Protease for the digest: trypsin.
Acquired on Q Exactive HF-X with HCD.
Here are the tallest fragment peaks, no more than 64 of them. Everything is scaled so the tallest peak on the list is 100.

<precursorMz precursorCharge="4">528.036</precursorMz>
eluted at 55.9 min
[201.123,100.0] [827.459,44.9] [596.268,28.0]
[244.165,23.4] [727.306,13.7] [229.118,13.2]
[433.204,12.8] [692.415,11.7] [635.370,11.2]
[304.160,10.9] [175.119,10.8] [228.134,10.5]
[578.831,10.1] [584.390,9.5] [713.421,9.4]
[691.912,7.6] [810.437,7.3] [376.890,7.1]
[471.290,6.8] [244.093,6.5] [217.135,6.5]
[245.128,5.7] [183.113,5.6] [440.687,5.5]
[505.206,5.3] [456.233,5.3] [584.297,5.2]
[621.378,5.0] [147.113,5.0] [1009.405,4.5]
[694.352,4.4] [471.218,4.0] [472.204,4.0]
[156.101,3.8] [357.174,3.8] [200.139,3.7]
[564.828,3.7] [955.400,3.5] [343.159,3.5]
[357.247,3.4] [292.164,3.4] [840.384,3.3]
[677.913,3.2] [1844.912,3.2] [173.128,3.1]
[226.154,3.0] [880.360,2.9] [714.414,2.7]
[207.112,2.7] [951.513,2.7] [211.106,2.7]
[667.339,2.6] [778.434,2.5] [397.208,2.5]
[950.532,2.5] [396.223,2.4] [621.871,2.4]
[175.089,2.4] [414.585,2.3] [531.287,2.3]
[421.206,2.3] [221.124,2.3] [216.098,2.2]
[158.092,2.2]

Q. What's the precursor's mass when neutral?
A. M = (m/z − 1.00728) × 4 = 2108.115 Da.

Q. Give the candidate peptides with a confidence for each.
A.
1. YKELLKHPFILMYEER | 99%

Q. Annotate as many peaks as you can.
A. 158.092 y1-NH3, 175.119 y1, 211.106 b3 2+, 292.164 b2, 304.160 y2, 421.206 b3, 433.204 y3, 578.831 b9 2+, 596.268 y4, 635.370 b10 2+, 691.912 b11 2+, 692.415 b11 2+ isotope, 727.306 y5, 840.384 y6
Probably mixed in: DINELNLPK, charge 2, m/z 528.29; its peaks: 147.113 y1, 229.118 b2, 244.165 y2, 343.159 b3, 357.247 y3, 471.290 y4, 472.204 b4, 713.421 y6, 827.459 y7